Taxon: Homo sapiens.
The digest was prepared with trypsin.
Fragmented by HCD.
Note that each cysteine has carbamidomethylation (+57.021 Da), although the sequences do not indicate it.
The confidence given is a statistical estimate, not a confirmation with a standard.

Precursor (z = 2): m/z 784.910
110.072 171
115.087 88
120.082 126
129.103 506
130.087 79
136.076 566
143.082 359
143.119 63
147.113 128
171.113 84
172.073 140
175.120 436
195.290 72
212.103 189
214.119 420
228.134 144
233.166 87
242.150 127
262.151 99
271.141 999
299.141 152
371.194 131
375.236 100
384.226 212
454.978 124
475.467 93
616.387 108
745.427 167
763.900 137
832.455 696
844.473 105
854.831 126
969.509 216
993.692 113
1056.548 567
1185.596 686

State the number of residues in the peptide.
Residue count: 14.

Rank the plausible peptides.
  (carb)-VAGIESHSELQISR	near certain, 99%

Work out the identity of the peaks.
y1 +R	175.120
y2 +S	262.151
y3 +I	375.236
y5 +LQ	616.387
y6 +E	745.427
y7 +S	832.455
y8 +H	969.509
y9 +S	1056.548
y10 +E	1185.596
b1 +(carb)-V	143.082
b2 +A	214.119
b3 +G	271.141
b4 +I	384.226
a1	115.087
internal GI-CO	143.119
internal GI	171.113
internal LQ	242.150
internal ELQ	371.194
imm. H	110.072

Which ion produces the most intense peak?
m/z 271.141 = b3; the first 3 residues (VAG), charge 1+.

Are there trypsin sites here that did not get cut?
Missed cleavages: none.

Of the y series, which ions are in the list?
y1, y2, y3, y5, y6, y7, y8, y9 and y10.

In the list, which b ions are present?
b1, b2, b3 and b4.